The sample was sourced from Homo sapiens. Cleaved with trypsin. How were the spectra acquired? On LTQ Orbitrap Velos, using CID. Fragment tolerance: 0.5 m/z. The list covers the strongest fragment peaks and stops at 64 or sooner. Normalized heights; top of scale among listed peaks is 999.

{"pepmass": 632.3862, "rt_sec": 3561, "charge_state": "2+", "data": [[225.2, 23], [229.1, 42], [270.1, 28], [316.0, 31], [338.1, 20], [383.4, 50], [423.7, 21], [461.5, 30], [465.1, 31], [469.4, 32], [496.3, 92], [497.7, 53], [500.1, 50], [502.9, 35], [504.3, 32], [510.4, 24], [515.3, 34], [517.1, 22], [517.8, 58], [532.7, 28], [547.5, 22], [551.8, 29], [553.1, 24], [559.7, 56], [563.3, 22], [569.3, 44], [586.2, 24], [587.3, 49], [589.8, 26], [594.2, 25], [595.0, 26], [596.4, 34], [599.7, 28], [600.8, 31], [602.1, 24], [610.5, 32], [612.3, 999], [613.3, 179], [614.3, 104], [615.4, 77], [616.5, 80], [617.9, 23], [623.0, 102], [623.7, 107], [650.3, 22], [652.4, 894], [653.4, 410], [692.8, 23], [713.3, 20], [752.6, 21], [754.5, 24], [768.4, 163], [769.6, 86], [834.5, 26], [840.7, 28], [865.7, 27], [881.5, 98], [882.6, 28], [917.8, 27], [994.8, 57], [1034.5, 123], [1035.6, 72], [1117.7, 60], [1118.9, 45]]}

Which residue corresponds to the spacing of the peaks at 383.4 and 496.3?
A residue mass of 113.1, that of leucine or isoleucine (L/I), matches the observed gap of 112.9.

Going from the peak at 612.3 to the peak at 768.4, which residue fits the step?
The peaks are 156.1 apart, matching arginine (R) with residue mass 156.1.

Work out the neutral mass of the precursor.
Take the m/z, subtract 1.00728, multiply what remains by 2, and you get 1262.758 Da.

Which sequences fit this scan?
{"GLVLLRPPASLQ": 0.99}

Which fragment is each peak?
b3 270.1, b4 383.4, b5 496.3, y5 515.3, y6-H2O 594.2, y6 612.3, y6 isotope 613.3, b6 652.4, b6 isotope 653.4, y7 768.4, y7 isotope 769.6, y8 881.5, y8 isotope 882.6, b11 1117.7, b11 isotope 1118.9